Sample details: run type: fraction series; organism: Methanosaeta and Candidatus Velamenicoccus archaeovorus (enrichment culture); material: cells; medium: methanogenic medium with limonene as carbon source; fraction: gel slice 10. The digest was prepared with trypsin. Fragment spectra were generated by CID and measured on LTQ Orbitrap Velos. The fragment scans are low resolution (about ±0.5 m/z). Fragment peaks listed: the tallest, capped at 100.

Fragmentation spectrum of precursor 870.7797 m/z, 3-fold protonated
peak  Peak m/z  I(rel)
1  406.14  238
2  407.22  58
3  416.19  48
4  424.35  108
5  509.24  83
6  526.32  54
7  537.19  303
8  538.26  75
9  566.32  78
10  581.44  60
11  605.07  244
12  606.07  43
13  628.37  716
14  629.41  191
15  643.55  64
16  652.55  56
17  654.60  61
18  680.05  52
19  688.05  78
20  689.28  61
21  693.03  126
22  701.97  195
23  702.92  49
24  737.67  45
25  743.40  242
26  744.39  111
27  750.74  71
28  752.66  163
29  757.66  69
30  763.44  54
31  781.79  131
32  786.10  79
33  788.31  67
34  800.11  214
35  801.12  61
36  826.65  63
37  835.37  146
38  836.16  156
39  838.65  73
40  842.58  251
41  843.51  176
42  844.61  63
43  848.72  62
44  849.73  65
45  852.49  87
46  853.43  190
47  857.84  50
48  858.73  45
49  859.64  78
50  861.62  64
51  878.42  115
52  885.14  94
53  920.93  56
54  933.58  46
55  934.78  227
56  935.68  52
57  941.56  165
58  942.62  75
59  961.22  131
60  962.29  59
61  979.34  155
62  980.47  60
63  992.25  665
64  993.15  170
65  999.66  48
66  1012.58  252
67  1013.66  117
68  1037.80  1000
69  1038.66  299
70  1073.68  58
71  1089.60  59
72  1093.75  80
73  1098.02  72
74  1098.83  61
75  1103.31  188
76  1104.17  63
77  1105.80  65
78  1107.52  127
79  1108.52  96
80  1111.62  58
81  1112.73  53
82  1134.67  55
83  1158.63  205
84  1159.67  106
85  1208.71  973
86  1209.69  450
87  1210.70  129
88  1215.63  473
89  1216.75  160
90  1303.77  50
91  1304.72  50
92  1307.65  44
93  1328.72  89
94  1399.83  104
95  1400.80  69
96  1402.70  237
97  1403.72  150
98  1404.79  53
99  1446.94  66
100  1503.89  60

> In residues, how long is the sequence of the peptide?
23 amino acid residues.

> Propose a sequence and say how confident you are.
  [+42.0106]-PEHMPEDTKPVVPVAVVDPDQLR | 99%

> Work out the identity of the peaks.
[(406.14, "b3"), (407.22, "b3 13C"), (416.19, "y3"), (509.24, "a4"), (537.19, "b4"), (538.26, "b4 13C"), (605.07, "y11++"), (628.37, "y5"), (629.41, "y5 13C"), (654.60, "y12++"), (693.03, "b12-H2O++"), (701.97, "b12++"), (743.40, "y6"), (744.39, "y6 13C"), (752.66, "y14++"), (763.44, "b6"), (781.79, "y21+++"), (800.11, "b14++"), (835.37, "b15++"), (842.58, "y7"), (878.42, "b7"), (885.14, "b16++"), (934.78, "b17++"), (941.56, "y8"), (942.62, "y8 13C"), (979.34, "b8"), (980.47, "b8 13C"), (992.25, "b18++"), (1012.58, "y9"), (1013.66, "y9 13C"), (1037.80, "y19++"), (1098.02, "b20++"), (1103.31, "y20++"), (1107.52, "b9"), (1108.52, "b9 13C"), (1111.62, "y10"), (1208.71, "y11"), (1209.69, "y11 13C"), (1303.77, "b11"), (1304.72, "b11 13C"), (1402.70, "b12"), (1403.72, "b12 13C"), (1503.89, "y14")]

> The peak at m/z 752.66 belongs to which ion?
Ion y14++ is the peak at m/z 752.66: the last 14 residues (PVVPVAVVDPDQLR), charge 2+.

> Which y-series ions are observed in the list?
y3, y5, y6, y7, y8, y9, y10, y11, y12, y14, y19, y20 and y21.